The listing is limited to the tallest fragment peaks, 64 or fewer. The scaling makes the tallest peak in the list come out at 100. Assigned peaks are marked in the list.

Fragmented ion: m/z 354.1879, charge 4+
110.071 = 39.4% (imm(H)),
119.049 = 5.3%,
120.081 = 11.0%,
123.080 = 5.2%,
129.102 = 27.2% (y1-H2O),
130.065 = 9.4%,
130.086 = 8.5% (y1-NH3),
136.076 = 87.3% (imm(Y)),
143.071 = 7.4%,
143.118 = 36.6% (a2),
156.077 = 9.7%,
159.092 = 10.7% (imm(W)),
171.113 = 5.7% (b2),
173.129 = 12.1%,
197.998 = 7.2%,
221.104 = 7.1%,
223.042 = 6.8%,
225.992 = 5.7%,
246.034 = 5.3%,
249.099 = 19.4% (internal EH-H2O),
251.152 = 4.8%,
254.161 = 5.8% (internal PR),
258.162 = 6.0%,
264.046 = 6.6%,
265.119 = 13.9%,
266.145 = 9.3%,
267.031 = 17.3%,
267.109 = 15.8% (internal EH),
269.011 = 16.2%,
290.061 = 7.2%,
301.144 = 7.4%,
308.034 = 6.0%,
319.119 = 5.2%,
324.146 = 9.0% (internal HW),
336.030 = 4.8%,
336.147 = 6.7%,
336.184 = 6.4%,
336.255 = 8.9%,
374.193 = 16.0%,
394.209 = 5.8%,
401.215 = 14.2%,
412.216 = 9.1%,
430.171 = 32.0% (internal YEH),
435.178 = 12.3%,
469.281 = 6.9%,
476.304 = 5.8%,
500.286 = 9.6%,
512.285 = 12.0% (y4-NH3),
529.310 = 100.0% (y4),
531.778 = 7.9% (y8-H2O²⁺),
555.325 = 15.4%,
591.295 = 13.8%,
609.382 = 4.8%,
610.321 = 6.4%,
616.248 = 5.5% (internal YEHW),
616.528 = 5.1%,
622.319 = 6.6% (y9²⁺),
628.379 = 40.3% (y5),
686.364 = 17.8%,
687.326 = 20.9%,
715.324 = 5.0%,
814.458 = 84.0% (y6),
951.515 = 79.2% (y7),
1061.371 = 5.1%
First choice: AVYEHWVPREK, 0.99
Formula: C66H96N18O17 | Theoretical neutral mass: 1412.7201 Da | Precursor mass error: +1.7 ppm | Share of listed intensity explained: 62% | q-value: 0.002 | Source protein: UDP-glucose 6-dehydrogenase (UGDH, O60701) | Protein's organism: Homo sapiens

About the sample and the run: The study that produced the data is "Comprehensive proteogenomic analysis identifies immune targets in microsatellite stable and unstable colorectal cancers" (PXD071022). Biological source: Homo sapiens. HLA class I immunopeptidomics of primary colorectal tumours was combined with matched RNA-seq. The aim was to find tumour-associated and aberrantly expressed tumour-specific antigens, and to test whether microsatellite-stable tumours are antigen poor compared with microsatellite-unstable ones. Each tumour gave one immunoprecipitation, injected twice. Recorded for this sample: material: primary tumor tissue (colon); clinical group: colorectal adenocarcinoma; extract: HLA class I peptides (W6/32 immunoprecipitation). Data were acquired on peptides that had not been treated with a protease. The spectra were recorded on Orbitrap Ascend.